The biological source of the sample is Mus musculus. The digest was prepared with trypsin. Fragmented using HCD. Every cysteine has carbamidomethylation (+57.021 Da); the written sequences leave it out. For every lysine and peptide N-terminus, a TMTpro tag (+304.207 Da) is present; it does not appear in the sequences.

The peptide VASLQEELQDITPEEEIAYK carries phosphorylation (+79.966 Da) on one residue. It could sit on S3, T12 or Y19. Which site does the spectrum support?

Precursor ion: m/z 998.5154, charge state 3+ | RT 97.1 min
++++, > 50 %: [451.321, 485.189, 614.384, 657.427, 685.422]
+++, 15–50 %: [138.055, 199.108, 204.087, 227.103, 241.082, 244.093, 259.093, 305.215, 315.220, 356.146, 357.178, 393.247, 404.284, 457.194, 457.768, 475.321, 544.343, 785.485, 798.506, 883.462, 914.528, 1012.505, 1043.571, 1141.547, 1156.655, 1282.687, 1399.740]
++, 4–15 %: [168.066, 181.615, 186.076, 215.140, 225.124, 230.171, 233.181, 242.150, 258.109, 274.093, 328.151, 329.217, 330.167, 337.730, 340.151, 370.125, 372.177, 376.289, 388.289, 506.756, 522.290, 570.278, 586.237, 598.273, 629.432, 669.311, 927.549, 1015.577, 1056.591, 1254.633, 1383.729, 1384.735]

The site is S3, that is, VAS(ph)LQEELQDITPEEEIAYK. Ion(s) b5 at 883.462, b6 at 1012.505 and b7 at 1141.547: match for S3, no match for T12. Evidence: y2 at 614.384, y3 at 685.422 and y8 at 1282.687. Fits S3. Does not fit Y19.

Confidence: confident
Peaks accounted for: 199.108 TP internal, 215.140 IT internal, 227.103 PE internal, 241.082 EE-H2O internal, 242.150 LQ internal, 244.093 QD internal, 258.109 QE internal, 259.093 EE internal, 305.215 intact tag, 328.151 TPE internal, 330.167 DIT internal, 356.146 PEE internal, 357.178 LQD internal, 372.177 EEL internal, 376.289 a1, 404.284 b1, 451.321 y1, 457.194 TPEE internal, 475.321 b2, 485.189 PEEE internal, 544.343 b3-H3PO4, 598.273 PEEEI internal, 614.384 y2, 657.427 b4-H3PO4, 669.311 PEEEIA internal, 685.422 y3, 785.485 b5-H3PO4, 798.506 y4, 883.462 b5, 914.528 b6-H3PO4, 927.549 y5, 1012.505 b6, 1043.571 b7-H3PO4, 1056.591 y6, 1141.547 b7, 1156.655 b8-H3PO4, 1254.633 b8, 1282.687 y8, 1383.729 y9, 1384.735 y9 isotope, 1399.740 b10-H3PO4